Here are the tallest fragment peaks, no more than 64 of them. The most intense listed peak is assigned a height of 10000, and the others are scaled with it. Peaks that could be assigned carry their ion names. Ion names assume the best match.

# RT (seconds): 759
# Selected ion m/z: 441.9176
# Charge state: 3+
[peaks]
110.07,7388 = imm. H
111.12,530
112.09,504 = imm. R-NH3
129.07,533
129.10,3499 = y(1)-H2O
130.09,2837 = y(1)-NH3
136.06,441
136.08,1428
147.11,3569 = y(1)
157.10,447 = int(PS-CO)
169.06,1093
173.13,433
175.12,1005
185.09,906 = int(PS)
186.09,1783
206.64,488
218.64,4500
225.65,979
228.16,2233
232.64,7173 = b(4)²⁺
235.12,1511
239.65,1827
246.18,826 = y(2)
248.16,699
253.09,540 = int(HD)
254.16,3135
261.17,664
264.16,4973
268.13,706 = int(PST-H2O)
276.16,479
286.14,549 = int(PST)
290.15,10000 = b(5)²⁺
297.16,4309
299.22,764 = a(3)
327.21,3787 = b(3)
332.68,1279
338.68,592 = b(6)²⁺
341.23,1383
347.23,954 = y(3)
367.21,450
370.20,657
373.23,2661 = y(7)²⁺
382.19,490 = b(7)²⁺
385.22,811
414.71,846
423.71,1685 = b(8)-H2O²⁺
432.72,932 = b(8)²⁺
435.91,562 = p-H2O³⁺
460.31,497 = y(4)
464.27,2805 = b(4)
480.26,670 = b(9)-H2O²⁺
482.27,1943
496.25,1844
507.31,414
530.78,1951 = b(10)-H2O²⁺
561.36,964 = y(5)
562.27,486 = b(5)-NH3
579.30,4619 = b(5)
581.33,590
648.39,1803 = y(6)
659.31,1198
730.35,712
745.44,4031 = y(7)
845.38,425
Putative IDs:
#1 RVAHDPSTLTVK 99%
Monoisotopic mass: 1322.7306 Da | Error: +0.2 ppm | Matched intensity: 60% | Source protein: 2-oxoacid ferredoxin oxidoreductase Vor (vor, A0A0H3CCR2) | Taxon: Caulobacter vibrioides | Observed mass: 1322.731 Da | Order not fixed by the main ion series: R1-A3

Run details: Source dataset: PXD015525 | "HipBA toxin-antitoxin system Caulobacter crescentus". The sample was obtained from Caulobacter vibrioides NA1000. Cells lysed by pressure disruption, TCA/acetone protein precipitation, Lys-C/trypsin digestion, SCX fractionation, Fe-IMAC phosphopeptide enrichment; nano-LC C18 reversed phase, Q Exactive data-dependent MS/MS, positive mode. Experimental condition: strain: NA1000; material: cells; genotype: wild type; time: exponential phase; medium: PYE; extract: SCX fraction, IMAC phosphopeptide enrichment. Digestion was done with trypsin. Instrument used: Q Exactive. Fragmentation used: HCD.